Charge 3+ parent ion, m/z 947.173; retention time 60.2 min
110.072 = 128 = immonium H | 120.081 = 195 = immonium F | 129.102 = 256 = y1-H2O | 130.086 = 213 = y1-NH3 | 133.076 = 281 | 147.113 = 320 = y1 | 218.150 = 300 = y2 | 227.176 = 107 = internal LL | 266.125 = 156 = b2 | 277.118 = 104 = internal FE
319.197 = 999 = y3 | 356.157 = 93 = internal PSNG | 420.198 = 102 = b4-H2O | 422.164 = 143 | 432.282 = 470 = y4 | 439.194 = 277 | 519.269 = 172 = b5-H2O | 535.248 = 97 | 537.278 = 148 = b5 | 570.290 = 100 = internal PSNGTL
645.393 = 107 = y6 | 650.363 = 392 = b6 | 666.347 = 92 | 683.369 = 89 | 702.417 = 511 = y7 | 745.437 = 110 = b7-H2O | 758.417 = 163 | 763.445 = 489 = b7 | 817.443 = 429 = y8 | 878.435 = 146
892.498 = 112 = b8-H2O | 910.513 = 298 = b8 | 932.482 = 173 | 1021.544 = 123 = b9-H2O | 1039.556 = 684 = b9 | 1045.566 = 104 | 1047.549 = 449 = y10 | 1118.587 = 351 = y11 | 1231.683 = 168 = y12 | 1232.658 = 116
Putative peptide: HQATVLLFEPSNGTLLAVMDGNVITAK
Match probability: 99%
Modified residues: none
Theoretical neutral mass: 2838.4950 Da
Explained intensity: 83%
Backbone bonds with an ion: 16 of 26
Taxon: Homo sapiens

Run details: Sample source (organism): Homo sapiens. Fragmentation = HCD.